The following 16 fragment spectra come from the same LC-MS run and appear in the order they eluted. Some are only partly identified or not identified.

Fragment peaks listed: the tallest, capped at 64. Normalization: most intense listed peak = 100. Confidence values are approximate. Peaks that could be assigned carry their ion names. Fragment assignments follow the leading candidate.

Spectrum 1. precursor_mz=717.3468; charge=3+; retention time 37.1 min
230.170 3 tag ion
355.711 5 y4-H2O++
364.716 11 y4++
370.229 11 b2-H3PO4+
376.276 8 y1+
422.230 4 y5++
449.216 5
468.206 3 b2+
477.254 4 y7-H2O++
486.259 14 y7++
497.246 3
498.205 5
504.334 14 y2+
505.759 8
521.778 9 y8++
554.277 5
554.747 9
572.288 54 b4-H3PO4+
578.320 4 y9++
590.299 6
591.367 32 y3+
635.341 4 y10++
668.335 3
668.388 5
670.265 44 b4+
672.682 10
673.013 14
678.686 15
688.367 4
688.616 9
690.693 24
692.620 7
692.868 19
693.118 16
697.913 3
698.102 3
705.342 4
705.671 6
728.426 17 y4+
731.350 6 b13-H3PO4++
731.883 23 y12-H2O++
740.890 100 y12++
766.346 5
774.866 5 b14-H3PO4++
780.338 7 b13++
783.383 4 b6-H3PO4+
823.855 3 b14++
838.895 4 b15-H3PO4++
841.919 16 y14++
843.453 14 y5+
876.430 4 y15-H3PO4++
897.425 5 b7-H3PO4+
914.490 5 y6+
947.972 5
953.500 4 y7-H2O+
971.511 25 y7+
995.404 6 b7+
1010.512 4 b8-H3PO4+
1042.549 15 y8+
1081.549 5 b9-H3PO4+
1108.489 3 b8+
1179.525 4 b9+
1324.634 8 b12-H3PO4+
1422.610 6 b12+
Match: [+229.1629]-AS[+79.9663]SDPNNLAGADHSQK[+229.1629] (confidence 0.98)
PTMs: a TMT 6/10/11-plex tag on the N-terminus, phosphorylation on S2 and a TMT 6/10/11-plex tag on K16
Formula: C80[13C]8H143N24[15N]2O34P
Theoretical neutral mass: 2149.0207 Da
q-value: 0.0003
Residues whose order the peaks leave open: A1-S2, S3-D4, P5-N6

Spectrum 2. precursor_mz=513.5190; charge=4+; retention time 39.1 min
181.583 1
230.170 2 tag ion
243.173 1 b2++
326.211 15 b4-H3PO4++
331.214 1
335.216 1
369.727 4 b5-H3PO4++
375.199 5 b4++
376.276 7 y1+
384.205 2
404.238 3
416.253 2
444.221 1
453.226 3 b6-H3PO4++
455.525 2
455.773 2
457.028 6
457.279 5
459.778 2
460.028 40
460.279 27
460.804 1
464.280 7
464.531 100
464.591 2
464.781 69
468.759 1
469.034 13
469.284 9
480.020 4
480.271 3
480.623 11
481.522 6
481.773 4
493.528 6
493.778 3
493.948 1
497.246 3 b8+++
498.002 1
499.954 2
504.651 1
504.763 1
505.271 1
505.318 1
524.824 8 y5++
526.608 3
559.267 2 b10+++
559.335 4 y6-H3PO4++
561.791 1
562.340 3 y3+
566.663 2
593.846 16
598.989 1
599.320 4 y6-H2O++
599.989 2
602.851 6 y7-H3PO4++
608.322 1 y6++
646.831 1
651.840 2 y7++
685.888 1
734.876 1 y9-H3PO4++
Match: [+229.1629]-RVPS[+79.9663]SS[+79.9663]EK[+229.1629]ADK[+229.1629] (confidence 0.95)
PTMs: a TMT 6/10/11-plex tag on the N-terminus, phosphorylation on S4, phosphorylation on S6, a TMT 6/10/11-plex tag on K8 and a TMT 6/10/11-plex tag on K11
Formula: C73[13C]12H148N19[15N]3O31P2
Theoretical neutral mass: 2050.0470 Da
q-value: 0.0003
Residues whose order the peaks leave open: R1-V2, P3-S4, E7-K8, A9-D10

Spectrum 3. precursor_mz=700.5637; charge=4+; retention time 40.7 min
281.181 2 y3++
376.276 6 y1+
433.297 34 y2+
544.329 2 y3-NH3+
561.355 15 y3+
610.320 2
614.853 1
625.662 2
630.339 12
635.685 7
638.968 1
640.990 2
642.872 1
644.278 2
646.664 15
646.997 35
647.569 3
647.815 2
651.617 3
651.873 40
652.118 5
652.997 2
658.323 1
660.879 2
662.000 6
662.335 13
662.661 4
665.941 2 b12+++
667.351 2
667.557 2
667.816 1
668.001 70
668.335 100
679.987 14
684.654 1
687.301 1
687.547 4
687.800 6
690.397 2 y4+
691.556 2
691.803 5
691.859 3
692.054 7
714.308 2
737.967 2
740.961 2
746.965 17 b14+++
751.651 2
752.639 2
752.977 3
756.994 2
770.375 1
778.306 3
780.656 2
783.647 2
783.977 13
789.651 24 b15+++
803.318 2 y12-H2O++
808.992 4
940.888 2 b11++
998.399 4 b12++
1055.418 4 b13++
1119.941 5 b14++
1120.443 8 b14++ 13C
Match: [+229.1629]-K[+229.1629]RVS[+79.9663]S[+79.9663]DDEDDDDNEQGK[+229.1629] (confidence 0.90)
PTMs: a TMT 6/10/11-plex tag on the N-terminus, a TMT 6/10/11-plex tag on K1, phosphorylation on S4, phosphorylation on S5 and a TMT 6/10/11-plex tag on K17
Formula: C98[13C]12H180N27[15N]3O50P2
Theoretical neutral mass: 2798.2253 Da
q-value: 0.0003
Residues whose order the peaks leave open: K1-D11

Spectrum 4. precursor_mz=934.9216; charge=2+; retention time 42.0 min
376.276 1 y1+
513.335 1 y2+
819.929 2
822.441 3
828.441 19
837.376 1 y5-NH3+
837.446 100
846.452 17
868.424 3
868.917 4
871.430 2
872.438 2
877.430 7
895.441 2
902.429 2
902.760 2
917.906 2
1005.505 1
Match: [+229.1629]-S[+79.9663]NIYNNSS[+79.9663]SHK[+229.1629] (confidence 0.15); [+229.1629]-S[+79.9663]NIYNNSSS[+79.9663]HK[+229.1629] (confidence 0.15); [+229.1629]-S[+79.9663]NIYNNS[+79.9663]SSHK[+229.1629] (confidence 0.15)

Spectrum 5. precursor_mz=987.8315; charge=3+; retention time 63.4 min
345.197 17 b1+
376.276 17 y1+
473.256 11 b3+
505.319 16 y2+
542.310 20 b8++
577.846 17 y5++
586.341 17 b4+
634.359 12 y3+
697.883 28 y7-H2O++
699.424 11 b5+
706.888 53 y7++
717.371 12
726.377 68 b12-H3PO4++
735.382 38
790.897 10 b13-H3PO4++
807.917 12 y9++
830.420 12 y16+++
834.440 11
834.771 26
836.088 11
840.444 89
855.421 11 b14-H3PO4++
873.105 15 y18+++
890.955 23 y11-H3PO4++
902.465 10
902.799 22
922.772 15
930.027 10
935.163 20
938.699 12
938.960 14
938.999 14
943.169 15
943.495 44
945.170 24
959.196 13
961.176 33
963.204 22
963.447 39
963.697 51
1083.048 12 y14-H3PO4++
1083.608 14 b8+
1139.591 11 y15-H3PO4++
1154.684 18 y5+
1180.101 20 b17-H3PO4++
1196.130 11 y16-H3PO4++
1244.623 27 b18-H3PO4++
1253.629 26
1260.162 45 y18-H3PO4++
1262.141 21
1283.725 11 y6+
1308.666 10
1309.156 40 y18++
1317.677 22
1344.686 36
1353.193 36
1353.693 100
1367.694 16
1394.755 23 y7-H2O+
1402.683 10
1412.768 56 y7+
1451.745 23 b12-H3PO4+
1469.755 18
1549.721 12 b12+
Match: [+229.1629]-DGAIINNRPS[+79.9663]SDEEYK[+229.1629]EEK[+229.1629] (confidence 0.95)
PTMs: a TMT 6/10/11-plex tag on the N-terminus, phosphorylation on S10, a TMT 6/10/11-plex tag on K16 and a TMT 6/10/11-plex tag on K19
Formula: C115[13C]12H205N29[15N]3O46P
Theoretical neutral mass: 2960.4737 Da
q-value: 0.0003
Residues whose order the peaks leave open: G2-A3, N6-R8, P9-S10, S11-D12, Y15-K16

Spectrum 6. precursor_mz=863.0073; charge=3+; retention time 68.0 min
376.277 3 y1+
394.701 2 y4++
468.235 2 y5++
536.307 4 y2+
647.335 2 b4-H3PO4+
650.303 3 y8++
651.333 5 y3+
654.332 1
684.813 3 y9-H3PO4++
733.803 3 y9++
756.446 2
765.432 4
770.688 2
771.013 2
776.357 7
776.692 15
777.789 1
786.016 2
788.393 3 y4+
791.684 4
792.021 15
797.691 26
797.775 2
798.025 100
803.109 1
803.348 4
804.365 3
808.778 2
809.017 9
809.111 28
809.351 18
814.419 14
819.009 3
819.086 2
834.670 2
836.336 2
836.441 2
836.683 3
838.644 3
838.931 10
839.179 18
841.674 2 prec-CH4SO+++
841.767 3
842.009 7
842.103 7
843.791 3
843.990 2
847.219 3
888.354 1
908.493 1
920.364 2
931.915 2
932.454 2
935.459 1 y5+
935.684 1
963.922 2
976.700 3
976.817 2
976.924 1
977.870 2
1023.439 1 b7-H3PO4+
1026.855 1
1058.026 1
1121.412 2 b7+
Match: [+229.1629]-GQYS[+79.9663]NM[+15.9949]DS[+79.9663]SNYFHDC[+57.0215]K[+229.1629] (confidence 0.65); [+229.1629]-GQYS[+79.9663]NM[+15.9949]DSS[+79.9663]NYFHDC[+57.0215]K[+229.1629] (confidence 0.25)

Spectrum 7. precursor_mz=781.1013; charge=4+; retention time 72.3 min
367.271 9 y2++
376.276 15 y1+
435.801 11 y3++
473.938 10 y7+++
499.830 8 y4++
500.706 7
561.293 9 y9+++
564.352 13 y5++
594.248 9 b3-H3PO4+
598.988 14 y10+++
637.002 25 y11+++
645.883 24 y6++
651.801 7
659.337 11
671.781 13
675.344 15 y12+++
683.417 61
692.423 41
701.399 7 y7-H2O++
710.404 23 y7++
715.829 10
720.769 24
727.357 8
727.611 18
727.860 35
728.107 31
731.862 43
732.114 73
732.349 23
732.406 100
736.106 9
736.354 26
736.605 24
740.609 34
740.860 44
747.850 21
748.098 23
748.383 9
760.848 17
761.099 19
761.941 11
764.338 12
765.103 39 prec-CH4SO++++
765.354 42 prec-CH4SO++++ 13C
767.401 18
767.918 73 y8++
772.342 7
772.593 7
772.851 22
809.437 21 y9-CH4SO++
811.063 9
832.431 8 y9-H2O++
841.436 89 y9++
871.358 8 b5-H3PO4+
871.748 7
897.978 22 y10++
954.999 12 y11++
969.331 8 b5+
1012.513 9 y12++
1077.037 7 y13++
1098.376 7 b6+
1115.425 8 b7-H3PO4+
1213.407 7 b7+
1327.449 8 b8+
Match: [+229.1629]-T[+79.9663]NS[+79.9663]YNEDNLM[+15.9949]DEYEQHK[+229.1629]K[+229.1629] (confidence 0.95)
PTMs: a TMT 6/10/11-plex tag on the N-terminus, phosphorylation on T1, phosphorylation on S3, oxidation on M10, a TMT 6/10/11-plex tag on K17 and a TMT 6/10/11-plex tag on K18
Formula: C118[13C]12H202N29[15N]3O50P2S
Theoretical neutral mass: 3120.3757 Da
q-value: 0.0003
Residues whose order the peaks leave open: T1-N5

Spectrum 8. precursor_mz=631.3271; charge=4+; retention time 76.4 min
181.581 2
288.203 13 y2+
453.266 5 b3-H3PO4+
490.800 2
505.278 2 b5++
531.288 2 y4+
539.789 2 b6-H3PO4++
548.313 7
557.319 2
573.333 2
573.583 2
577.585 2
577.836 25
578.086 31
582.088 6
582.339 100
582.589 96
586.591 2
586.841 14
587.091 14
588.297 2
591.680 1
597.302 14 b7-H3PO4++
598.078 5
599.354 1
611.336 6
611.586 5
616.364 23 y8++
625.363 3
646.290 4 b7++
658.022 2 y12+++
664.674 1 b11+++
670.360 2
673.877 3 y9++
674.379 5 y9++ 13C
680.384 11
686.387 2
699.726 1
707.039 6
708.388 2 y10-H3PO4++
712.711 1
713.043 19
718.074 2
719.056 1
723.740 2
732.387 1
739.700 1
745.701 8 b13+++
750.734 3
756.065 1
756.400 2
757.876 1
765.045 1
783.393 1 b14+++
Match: [+229.1629]-PGS[+79.9663]TK[+229.1629]S[+79.9663]DTK[+229.1629]LENEIR (confidence 0.95)
PTMs: a TMT 6/10/11-plex tag on the N-terminus, phosphorylation on S3, a TMT 6/10/11-plex tag on K5, phosphorylation on S6 and a TMT 6/10/11-plex tag on K9
Formula: C93[13C]12H181N24[15N]3O39P2
Theoretical neutral mass: 2521.2799 Da
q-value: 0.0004
Residues whose order the peaks leave open: P1-S3, T4-K5, T8-E11, N12-E13

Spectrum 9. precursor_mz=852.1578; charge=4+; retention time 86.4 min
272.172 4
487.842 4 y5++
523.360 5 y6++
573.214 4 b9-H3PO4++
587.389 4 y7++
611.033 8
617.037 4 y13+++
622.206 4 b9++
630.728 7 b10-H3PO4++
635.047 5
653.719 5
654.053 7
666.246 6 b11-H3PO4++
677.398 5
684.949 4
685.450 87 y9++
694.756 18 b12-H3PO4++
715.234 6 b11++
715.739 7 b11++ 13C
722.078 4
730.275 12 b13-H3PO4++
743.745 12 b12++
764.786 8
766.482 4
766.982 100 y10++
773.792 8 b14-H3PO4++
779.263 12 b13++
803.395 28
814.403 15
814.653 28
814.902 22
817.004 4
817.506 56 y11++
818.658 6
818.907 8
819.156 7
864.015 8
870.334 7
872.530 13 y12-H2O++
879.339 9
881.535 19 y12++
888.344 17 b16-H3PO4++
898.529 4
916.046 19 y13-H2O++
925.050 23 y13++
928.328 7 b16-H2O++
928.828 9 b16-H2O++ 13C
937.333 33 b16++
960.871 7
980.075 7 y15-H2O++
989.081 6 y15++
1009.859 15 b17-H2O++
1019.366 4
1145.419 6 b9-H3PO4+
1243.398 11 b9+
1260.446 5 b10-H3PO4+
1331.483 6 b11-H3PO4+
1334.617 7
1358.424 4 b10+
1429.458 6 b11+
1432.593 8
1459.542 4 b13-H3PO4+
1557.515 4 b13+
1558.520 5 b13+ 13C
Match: [+42.0106]-S[+79.9663]DHEM[+15.9949]YDNIDAGASQTYPVQAGAIK[+229.1629]K[+229.1629] (confidence 0.90)
PTMs: acetylation on the N-terminus, phosphorylation on S1, oxidation on M5, a TMT 6/10/11-plex tag on K25 and a TMT 6/10/11-plex tag on K26
Formula: C138[13C]8H228N35[15N]2O52PS
Theoretical neutral mass: 3404.6001 Da
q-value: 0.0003
Residues whose order the peaks leave open: S1-I9, P18-V19, G22-K26

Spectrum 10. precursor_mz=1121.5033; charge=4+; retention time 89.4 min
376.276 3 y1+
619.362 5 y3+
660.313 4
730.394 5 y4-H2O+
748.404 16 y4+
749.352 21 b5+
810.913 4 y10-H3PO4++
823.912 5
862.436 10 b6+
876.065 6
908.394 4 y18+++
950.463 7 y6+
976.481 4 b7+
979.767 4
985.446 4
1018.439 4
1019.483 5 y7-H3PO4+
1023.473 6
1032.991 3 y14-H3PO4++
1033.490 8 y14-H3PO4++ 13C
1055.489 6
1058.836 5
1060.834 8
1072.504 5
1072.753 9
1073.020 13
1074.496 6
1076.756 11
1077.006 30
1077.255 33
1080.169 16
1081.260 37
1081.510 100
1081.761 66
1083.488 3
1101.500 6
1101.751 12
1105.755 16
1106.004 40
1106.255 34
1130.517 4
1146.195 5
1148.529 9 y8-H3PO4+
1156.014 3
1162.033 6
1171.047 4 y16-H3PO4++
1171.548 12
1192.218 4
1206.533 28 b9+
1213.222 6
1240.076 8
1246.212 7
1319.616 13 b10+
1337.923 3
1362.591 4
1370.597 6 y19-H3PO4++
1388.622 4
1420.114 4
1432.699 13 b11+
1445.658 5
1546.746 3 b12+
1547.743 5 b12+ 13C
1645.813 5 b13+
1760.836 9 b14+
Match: [+229.1629]-SETSDINDDLINVDM[+15.9949]HEFSNNEK[+229.1629]DES[+79.9663]SDENEK[+229.1629] (confidence 0.90)
PTMs: a TMT 6/10/11-plex tag on the N-terminus, oxidation on M15, a TMT 6/10/11-plex tag on K23, phosphorylation on S26 and a TMT 6/10/11-plex tag on K32
Formula: C172[13C]12H288N44[15N]3O78PS
Theoretical neutral mass: 4481.9786 Da
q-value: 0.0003
Residues whose order the peaks leave open: S1-D5, M15-S26, S27-D28, N30-E31

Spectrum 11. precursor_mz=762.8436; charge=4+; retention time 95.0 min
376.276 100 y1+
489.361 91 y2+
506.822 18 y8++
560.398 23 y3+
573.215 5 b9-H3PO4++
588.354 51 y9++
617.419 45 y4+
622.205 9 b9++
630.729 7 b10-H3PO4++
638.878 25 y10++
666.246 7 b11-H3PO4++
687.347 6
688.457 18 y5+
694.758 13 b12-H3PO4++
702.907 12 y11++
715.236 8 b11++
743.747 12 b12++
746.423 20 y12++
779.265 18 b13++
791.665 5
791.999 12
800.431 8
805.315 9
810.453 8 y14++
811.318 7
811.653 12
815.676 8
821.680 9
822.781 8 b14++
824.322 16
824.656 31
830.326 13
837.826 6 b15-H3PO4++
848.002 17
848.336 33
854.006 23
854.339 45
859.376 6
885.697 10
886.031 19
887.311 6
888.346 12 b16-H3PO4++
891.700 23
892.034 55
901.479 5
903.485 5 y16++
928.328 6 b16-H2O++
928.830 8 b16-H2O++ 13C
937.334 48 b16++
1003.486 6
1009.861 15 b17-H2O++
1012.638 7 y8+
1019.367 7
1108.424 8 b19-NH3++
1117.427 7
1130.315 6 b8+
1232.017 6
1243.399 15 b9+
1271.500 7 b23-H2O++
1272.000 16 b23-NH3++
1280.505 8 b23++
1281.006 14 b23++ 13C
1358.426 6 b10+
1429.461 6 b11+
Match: [+42.0106]-S[+79.9663]DHEM[+15.9949]YDNIDAGASQTYPVQAGAIK[+229.1629] (confidence 0.98)
PTMs: acetylation on the N-terminus, phosphorylation on S1, oxidation on M5 and a TMT 6/10/11-plex tag on K25
Formula: C124[13C]4H196N32[15N]O49PS
Theoretical neutral mass: 3047.3423 Da
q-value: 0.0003
Residues whose order the peaks leave open: S1-N8, P18-Q20

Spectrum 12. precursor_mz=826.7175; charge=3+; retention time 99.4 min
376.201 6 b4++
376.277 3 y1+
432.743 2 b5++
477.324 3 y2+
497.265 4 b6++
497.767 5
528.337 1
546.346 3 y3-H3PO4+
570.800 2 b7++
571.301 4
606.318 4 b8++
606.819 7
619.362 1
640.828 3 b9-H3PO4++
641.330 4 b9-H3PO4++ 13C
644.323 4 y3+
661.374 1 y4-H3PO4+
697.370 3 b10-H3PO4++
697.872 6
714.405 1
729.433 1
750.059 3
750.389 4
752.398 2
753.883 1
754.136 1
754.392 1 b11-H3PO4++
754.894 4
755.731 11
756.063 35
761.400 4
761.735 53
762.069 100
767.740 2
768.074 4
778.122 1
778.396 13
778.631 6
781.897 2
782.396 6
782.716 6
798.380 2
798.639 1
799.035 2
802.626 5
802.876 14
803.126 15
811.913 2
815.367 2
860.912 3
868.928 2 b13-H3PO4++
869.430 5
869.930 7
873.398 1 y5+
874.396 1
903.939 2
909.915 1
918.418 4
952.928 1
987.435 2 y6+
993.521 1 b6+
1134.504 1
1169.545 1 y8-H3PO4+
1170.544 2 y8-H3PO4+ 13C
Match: [+229.1629]-RYSDIEFAS[+79.9663]LNNDS[+79.9663]TK[+229.1629] (confidence 0.85)
PTMs: a TMT 6/10/11-plex tag on the N-terminus, phosphorylation on S9, phosphorylation on S14 and a TMT 6/10/11-plex tag on K16
Formula: C95[13C]8H164N24[15N]2O40P2
Theoretical neutral mass: 2477.1282 Da
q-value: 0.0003
Residues whose order the peaks leave open: R1-D4, S9-L10, N12-D13

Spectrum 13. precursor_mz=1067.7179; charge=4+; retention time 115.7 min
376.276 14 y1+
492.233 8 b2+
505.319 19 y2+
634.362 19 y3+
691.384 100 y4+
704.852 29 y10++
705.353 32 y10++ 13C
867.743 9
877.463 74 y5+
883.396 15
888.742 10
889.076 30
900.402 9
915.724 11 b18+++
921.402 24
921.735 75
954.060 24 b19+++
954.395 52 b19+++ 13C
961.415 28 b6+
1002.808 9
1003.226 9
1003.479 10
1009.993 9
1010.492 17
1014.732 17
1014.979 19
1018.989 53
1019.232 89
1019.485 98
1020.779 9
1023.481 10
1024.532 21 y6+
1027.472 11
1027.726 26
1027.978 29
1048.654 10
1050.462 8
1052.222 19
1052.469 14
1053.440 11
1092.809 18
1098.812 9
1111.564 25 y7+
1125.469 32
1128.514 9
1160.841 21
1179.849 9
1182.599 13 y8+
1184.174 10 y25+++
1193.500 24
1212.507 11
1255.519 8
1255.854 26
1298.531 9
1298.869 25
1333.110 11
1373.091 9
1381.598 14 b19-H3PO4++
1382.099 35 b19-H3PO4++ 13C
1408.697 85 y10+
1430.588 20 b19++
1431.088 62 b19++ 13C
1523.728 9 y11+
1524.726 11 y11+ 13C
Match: [+229.1629]-M[+15.9949]DEPQDYGK[+229.1629]S[+79.9663]NS[+79.9663]RNDEMLDPEASFWGEEK[+229.1629] (confidence 0.75); [+229.1629]-M[+15.9949]DEPQDY[+79.9663]GK[+229.1629]SNS[+79.9663]RNDEMLDPEASFWGEEK[+229.1629] (confidence 0.05); [+229.1629]-M[+15.9949]DEPQDY[+79.9663]GK[+229.1629]S[+79.9663]NSRNDEMLDPEASFWGEEK[+229.1629] (confidence 0.05)

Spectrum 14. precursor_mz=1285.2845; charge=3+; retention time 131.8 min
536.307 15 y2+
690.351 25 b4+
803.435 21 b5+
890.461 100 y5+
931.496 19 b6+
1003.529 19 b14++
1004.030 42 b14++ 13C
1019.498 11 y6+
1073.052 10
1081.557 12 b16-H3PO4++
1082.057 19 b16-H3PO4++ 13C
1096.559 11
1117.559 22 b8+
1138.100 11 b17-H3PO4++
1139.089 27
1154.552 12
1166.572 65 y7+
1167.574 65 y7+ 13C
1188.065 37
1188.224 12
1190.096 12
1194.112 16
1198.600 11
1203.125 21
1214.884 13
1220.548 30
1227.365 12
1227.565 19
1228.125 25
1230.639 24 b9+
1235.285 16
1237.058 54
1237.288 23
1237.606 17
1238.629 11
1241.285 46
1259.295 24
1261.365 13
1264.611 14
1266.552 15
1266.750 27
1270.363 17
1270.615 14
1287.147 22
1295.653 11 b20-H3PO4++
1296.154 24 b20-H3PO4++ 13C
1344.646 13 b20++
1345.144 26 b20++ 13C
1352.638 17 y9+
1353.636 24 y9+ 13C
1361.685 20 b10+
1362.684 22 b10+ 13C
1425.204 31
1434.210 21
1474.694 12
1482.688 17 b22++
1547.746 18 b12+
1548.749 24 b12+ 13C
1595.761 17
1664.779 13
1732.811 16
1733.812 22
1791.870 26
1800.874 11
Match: [+229.1629]-ETTEIQGEIMGETK[+229.1629]SS[+79.9663]IEADFEPQEC[+57.0215]K[+229.1629] (confidence 0.55); [+229.1629]-ETTEIQGEIMGETK[+229.1629]S[+79.9663]SIEADFEPQEC[+57.0215]K[+229.1629] (confidence 0.40)

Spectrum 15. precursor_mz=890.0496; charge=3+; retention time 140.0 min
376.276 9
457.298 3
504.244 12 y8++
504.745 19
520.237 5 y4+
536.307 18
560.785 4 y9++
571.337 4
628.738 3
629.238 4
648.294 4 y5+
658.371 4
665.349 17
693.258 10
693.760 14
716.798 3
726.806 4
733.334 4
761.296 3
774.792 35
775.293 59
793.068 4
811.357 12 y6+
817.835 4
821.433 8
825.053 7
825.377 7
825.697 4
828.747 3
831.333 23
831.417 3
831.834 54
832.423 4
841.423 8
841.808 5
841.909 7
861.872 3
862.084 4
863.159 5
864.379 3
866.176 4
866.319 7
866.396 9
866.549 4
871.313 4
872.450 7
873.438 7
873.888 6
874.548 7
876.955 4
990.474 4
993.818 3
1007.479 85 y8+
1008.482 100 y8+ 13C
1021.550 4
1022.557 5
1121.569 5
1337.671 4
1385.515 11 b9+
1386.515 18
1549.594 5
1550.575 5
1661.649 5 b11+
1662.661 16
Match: [+229.1629]-TVSFS[+79.9663]S[+79.9663]EEEYIPVYQSEER (confidence 0.30); [+229.1629]-TVS[+79.9663]FSS[+79.9663]EEEYIPVYQSEER (confidence 0.20); [+229.1629]-TVS[+79.9663]FS[+79.9663]SEEEYIPVYQSEER (confidence 0.20); [+229.1629]-T[+79.9663]VSFSS[+79.9663]EEEYIPVYQSEER (confidence 0.05)

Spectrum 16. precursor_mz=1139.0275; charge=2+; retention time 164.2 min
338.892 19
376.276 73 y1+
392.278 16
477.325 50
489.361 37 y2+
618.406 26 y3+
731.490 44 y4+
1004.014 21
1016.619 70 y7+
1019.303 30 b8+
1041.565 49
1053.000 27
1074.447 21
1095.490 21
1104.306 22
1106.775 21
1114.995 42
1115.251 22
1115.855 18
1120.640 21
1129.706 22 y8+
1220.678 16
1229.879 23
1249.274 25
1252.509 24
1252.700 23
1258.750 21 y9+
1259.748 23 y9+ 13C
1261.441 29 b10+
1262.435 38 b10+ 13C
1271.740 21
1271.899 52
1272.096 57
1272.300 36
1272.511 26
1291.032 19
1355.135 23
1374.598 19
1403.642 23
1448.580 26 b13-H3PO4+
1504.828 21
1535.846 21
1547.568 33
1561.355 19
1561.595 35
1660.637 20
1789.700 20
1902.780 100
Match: [+42.0106]-MTGS[+79.9663]DEEFEIGDILEIK[+229.1629] (confidence 0.65); [+42.0106]-MT[+79.9663]GSDEEFEIGDILEIK[+229.1629] (confidence 0.20)

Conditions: The specimen is from Plasmodium falciparum 3D7. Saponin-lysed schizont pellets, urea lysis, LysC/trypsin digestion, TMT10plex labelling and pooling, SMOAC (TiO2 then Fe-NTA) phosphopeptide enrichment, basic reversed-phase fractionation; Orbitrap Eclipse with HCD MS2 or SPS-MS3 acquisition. Sample conditions: strain: 3D7 DiCre PP7-HA:loxP; material: schizonts (saponin-lysed parasite pellet); medium: RPMI 1640 with Albumax II in human erythrocytes; extract: SMOAC phosphopeptide enrichment, basic reversed-phase fractionation; tmt channels: vehicle (DMSO) vs rapamycin-induced PP7 disruption, 5 each; fraction: fraction 4. Proteolytic enzyme: trypsin. These are CID spectra acquired on Orbitrap Eclipse.